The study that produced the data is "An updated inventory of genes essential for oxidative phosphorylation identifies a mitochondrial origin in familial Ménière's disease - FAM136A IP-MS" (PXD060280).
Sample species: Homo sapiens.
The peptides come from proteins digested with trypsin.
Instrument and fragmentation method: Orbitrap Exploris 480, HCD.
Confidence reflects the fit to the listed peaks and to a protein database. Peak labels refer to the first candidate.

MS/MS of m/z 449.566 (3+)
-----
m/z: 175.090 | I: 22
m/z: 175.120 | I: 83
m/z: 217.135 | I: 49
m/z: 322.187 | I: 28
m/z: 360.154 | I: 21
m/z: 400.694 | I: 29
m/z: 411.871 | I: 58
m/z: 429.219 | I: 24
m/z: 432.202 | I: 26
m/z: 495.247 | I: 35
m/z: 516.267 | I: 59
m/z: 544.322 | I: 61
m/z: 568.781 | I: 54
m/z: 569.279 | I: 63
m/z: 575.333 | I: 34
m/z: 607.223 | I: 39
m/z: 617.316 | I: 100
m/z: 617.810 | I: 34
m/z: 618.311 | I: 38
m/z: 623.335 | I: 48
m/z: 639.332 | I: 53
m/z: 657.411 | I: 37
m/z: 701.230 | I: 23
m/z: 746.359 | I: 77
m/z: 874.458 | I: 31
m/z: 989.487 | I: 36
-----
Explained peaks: y(1) at 175.120 | y(10)³⁺ at 411.871 | y(7)-NH3²⁺ at 429.219 | y(8)²⁺ at 495.247 | y(4) at 516.267 | y(9)²⁺ at 568.781 | y(9)²⁺ isotope at 569.279 | y(5) at 617.316 | y(6) at 746.359 | y(7) at 874.458 | y(8) at 989.487
First choice: LPFDKETGFHR
Match confidence: 99%
Chemical formula: C62H91N17O17 | Source protein: SRA stem-loop-interacting RNA-binding protein, mitochondrial (SLIRP, Q9GZT3) | Protein positions: 50-60 | Protein's organism: Homo sapiens | Cleavage: one end was not made by the enzyme